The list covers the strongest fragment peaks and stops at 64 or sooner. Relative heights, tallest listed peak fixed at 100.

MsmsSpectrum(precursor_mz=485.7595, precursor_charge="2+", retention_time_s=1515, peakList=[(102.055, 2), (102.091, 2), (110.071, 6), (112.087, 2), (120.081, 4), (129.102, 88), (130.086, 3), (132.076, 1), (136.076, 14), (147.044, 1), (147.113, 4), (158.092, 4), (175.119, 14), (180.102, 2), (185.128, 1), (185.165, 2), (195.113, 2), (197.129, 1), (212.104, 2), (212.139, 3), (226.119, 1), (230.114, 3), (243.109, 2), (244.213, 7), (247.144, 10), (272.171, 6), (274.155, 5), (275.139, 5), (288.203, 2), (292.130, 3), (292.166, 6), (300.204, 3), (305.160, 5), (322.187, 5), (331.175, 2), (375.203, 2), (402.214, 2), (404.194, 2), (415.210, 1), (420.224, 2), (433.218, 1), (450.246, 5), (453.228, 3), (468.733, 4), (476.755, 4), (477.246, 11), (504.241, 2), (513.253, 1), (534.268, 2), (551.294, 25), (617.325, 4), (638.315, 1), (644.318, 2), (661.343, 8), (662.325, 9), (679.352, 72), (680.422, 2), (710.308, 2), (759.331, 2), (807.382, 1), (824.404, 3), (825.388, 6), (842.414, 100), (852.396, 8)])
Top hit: KYQTQFR (confidence 99%)
Precursor error: +1.3 ppm
Explained intensity: 64%
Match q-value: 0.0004
Protein match: 60S ribosomal protein L5, putative (EHI_006860, C4LU56)
Protein's organism: Entamoeba histolytica
Residues whose order the peaks leave open: none
Ion assignments: {"imm R-NH3": 112.087, "imm F": 120.081, "imm Y": 136.076, "y1-NH3": 158.092, "y1": 175.119, "internal QT-H2O": 212.104, "internal QT": 230.114, "b2-H2O": 274.155, "b2-NH3": 275.139, "internal YQ": 292.130, "b2": 292.166, "y2-NH3": 305.160, "y2": 322.187, "y5-H2O²⁺": 331.175, "b3-H2O": 402.214, "b3": 420.224, "y3-NH3": 433.218, "y3": 450.246, "parent-H2O²⁺": 476.755, "parent-NH3²⁺": 477.246, "b4-NH3": 504.241, "y4-NH3": 534.268, "y4": 551.294, "y5-H2O": 661.343, "y5-NH3": 662.325, "y5": 679.352, "y6-H2O": 824.404, "y6-NH3": 825.388, "y6": 842.414}

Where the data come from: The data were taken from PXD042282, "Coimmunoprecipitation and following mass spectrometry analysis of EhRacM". The sample material stems from Entamoeba histolytica HM-1:IMSS. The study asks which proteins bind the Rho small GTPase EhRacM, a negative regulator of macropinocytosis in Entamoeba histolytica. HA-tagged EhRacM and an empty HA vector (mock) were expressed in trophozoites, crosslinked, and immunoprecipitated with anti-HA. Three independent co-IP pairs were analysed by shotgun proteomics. The sample: strain: HM-1:IMSS; material: trophozoites; genotype: empty vector (pEhEx-HA mock); treatment: DSP crosslinking; medium: BIS medium; extract: anti-HA co-immunoprecipitation eluate. The proteins had been digested by trypsin. Spectra were acquired on Orbitrap Fusion Lumos.